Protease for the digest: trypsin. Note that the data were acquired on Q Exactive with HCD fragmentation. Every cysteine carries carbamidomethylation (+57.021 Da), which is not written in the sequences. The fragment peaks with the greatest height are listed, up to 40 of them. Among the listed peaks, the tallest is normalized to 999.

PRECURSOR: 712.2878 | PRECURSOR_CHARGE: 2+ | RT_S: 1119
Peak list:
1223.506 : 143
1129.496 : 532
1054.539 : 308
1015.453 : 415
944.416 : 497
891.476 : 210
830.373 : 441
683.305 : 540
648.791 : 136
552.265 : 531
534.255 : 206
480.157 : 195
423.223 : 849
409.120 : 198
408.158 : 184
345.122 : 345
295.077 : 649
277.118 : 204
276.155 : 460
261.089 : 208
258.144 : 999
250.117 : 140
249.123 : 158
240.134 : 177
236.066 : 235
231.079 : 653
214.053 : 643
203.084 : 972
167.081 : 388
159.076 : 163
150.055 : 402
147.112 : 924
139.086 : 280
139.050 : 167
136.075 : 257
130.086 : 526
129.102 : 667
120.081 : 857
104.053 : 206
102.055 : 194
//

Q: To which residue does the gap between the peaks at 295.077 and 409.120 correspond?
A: The gap amounts to 114.043; the matching residue is asparagine (N) at residue mass 114.043.

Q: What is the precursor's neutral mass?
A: Evaluating 2 × (m/z − 1.00728) gives 1422.561 Da.

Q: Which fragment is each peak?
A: 102.055 (imm(E)), 104.053 (imm(M)), 120.081 (imm(F)), 129.102 (y1-H2O), 130.086 (y1-NH3), 147.112 (y1), 231.079 (b2-CH4SO), 249.123 (int. EF-CO), 258.144 (y2-H2O), 261.089 (int. ME), 276.155 (y2), 277.118 (int. EF), 295.077 (b2), 345.122 (b3-CH4SO), 408.158 (int. FME), 409.120 (b3), 423.223 (y3), 480.157 (b4), 534.255 (y4-H2O), 552.265 (y4), 683.305 (y5), 830.373 (y6), 944.416 (y7), 1015.453 (y8), 1129.496 (y9)

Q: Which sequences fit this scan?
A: M(ox)M(ox)NANFMEFEK
P(correct): 99%

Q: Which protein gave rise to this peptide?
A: Citrate synthase (Cthe_3027, A3DJU4, Acetivibrio thermocellus), residues 1 to 11.

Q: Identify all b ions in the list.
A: b2, b3 and b4.

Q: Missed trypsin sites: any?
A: The peptide contains none.

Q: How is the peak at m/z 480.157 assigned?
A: The annotation at m/z 480.157 is b4, which stands for the first 4 residues (MMNA), charge 1+.